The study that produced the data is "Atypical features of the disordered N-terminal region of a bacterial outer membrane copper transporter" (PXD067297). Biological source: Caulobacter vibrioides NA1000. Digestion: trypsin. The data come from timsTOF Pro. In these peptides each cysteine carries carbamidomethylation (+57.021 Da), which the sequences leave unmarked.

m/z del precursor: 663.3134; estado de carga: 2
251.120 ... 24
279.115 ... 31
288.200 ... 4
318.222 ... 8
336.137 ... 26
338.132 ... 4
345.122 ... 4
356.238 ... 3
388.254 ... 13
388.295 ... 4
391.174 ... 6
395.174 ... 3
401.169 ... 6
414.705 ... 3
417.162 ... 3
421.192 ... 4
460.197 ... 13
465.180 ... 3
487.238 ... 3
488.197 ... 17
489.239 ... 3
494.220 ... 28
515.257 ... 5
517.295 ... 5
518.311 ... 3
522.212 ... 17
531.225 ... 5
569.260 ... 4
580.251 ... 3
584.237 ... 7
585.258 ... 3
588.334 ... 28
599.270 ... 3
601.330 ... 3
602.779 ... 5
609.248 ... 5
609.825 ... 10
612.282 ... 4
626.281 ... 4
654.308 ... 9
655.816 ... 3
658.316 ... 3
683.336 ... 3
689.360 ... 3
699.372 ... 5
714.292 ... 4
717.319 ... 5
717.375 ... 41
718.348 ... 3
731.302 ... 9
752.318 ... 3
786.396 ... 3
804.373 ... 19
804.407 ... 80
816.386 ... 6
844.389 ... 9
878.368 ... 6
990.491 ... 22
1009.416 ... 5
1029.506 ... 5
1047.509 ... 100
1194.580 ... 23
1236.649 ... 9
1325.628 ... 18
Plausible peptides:
1. MFGWSEAEAIGK (prob. 0.99)
Mass error: +0.1 ppm | Protein: Sensor protein FixL (fixL, A0A0H3C7U2) | Protein positions: 155-166 | Organism: Caulobacter vibrioides | Order not shown by the fragments: A9-K12
Fragment annotation:
| m/z | ion |
|---|---|
| 251.120 | a2 |
| 279.115 | b2 |
| 336.137 | b3 |
| 388.254 | y4 |
| 391.174 | int(FGW) |
| 417.162 | int(SEAE) |
| 487.238 | y9-NH3^2+ |
| 494.220 | a4 |
| 515.257 | y10-H2O^2+ |
| 517.295 | y5 |
| 522.212 | b4 |
| 588.334 | y6 |
| 609.248 | b5 |
| 654.308 | prec-H2O^2+ |
| 699.372 | y7-H2O |
| 717.375 | y7 |
| 786.396 | y8-H2O |
| 804.407 | y8 |
| 990.491 | y9 |
| 1029.506 | y10-H2O |
| 1047.509 | y10 |
| 1194.580 | y11 |